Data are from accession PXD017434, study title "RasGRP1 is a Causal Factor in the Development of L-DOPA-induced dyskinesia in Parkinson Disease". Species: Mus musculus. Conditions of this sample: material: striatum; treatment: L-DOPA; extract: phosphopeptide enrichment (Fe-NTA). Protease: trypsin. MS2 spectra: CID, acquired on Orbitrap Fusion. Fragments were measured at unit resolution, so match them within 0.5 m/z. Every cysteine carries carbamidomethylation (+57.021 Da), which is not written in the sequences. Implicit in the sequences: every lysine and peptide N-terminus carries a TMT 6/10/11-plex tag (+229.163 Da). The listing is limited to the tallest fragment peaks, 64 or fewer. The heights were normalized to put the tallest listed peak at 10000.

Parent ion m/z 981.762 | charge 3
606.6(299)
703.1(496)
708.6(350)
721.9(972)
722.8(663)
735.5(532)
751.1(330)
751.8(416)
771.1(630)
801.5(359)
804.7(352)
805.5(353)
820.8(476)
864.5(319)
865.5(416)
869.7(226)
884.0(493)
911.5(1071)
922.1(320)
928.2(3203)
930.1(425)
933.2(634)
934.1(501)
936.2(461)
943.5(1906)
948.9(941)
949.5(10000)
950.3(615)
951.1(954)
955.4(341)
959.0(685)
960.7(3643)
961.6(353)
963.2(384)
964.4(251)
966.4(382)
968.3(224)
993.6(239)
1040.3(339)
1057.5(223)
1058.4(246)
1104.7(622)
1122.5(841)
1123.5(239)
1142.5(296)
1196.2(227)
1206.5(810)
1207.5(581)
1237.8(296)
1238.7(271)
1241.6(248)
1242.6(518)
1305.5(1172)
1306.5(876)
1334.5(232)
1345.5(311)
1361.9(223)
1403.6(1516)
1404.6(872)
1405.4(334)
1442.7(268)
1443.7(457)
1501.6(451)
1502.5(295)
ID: AELEEM(ox)EEVHPS(ph)DEEEEETK
Reliability: 0.99
Not ruled out: -
Molecular formula: C113[13C]8H190N25[15N]2O53PS
Matched intensity: 41%
Cleavages seen: 8 of 19
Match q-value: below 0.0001
From protein: Microtubule-associated protein 1A (Map1a, Q9QYR6)
Protein's organism: Mus musculus
Observed mass: 2942.264 Da
Order taken from the database: A1-E5, M6-E8, P11-D13, E17-K20
Ions assigned: prec-H3PO4+++ = 949.5, y10-H3PO4 = 1403.6, b9 = 1305.5, b13++ = 911.5, b10++ = 721.9, y7 = 1122.5, b8 = 1206.5, b8 M+1 = 1207.5, y4 = 735.5, y10 = 1501.6, b5 = 801.5, y5 = 864.5, y10 M+1 = 1502.5, b10 = 1442.7, y6 = 993.6, y7 M+1 = 1123.5